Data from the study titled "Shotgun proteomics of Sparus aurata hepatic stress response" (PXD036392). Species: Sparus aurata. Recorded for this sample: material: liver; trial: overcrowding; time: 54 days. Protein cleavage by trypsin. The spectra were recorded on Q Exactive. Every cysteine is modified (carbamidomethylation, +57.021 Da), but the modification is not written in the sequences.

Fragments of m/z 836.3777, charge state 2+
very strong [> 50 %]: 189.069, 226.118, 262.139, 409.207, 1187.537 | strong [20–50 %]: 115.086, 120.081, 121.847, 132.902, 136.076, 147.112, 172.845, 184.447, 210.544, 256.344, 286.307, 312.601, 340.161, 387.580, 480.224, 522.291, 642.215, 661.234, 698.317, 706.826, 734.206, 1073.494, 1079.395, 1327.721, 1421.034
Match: MGAPQNGMAEYLFDK, probability 99%
PTMs: none; Theoretical neutral mass: 1670.7433 Da; Bonds covered: 8 of 14; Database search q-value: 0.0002; Source protein: Ferritin (fth1a, A0A671TR55); Residues: 155-169; Measured neutral mass: 1670.741 Da
Identified fragments:
- 120.081: immonium F
- 136.076: immonium Y
- 147.112: y1
- 189.069: b2
- 226.118: int(PQ)
- 262.139: y2
- 340.161: int(PQN)
- 409.207: y3
- 522.291: y4
- 698.317: y12-NH3++
- 706.826: y12++
- 1073.494: y9
- 1187.537: y10